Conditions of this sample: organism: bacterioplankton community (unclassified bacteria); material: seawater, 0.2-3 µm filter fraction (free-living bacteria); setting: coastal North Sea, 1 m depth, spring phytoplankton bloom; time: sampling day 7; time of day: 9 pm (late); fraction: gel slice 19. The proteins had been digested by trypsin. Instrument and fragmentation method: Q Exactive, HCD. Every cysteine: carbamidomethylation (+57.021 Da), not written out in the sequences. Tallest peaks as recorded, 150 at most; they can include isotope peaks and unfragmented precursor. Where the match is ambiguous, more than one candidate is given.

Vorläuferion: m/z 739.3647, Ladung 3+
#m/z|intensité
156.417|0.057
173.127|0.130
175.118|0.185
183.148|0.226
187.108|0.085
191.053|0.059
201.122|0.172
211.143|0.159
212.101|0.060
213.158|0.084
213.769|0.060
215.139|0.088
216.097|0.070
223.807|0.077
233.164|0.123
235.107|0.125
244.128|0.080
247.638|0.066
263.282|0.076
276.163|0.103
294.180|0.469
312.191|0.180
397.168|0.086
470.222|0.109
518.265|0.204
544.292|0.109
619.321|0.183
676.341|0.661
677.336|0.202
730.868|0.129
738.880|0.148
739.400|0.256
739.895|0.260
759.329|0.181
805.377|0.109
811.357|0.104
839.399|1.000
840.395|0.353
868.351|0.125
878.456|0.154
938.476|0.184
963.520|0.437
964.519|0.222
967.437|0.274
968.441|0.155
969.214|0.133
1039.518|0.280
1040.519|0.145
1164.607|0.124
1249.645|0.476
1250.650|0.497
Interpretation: FLM(ox)QGAM(ox)GVPLTVYGTGGQTR
Estimated confidence: 99%
PTMs: oxidation on M3 and oxidation on M7; Precursor error: -1.9 ppm; Share of listed intensity explained: 64%; Backbone bonds with an ion: 10 of 20; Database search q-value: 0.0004; Neutral mass: 2215.072 Da; Residues whose order the peaks leave open: F1-M7, G8-V9, P10-L11, G17-Q19
Labelled peaks: 839.399 = y8; 676.341 = y7; 1250.650 = y12 13C; 1249.645 = y12; 294.180 = int PLT-H2O; 840.395 = y8 13C; 1039.518 = y10; 967.437 = b9; 183.148 = int PL-CO; 518.265 = y5; 175.118 = y1; 938.476 = y9; 619.321 = y6; 312.191 = int PLT; 201.122 = int TV; 211.143 = int PL; 968.441 = b9 13C; 1040.519 = y10 13C; 173.127 = int TV-CO; 233.164 = a2; 811.357 = b7; 276.163 = y2; 215.139 = int LT; 216.097 = int GTG